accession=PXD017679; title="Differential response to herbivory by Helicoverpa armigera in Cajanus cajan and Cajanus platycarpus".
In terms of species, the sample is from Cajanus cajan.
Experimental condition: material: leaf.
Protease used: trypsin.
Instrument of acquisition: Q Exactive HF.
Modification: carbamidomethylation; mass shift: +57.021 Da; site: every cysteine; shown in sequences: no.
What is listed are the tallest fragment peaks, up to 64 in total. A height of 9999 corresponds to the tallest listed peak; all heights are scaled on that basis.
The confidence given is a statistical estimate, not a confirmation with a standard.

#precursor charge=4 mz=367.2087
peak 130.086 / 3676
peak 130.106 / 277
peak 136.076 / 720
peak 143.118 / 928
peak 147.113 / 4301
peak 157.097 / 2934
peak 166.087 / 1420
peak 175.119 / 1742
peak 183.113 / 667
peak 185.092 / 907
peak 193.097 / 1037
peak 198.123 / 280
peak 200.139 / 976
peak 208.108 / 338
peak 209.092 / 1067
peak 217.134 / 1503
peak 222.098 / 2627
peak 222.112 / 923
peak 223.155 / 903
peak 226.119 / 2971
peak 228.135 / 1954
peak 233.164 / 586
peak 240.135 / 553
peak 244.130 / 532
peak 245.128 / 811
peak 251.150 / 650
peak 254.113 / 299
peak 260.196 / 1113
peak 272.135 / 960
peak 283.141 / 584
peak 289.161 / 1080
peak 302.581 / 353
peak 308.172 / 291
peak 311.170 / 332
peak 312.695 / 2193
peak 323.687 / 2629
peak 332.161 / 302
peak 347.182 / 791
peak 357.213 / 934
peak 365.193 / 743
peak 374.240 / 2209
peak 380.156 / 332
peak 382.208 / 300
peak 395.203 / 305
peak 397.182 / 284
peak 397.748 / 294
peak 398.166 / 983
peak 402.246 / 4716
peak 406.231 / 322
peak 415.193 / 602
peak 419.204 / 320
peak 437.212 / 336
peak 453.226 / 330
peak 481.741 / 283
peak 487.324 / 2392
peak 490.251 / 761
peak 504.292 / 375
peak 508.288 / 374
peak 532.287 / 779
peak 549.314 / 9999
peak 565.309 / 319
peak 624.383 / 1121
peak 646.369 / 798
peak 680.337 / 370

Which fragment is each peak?
y1 147.11
y2 260.20
y3 374.24
y4 487.32
y5 624.38
y5^2 312.70
y7^2 397.75
b4 415.19
b9^2 490.25
y1-NH3 130.09
y3-NH3 357.21
b3-NH3 283.14
b4-H2O 397.18
b4-NH3 398.17
b9-NH3^2 481.74
int GIH 308.17
int HIN 365.19
int EGIH 437.21

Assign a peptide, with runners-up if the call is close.
GNKDKEGIHINLK
Estimated probability: 0.99
Runners-up: -

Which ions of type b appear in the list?
b4 and b9.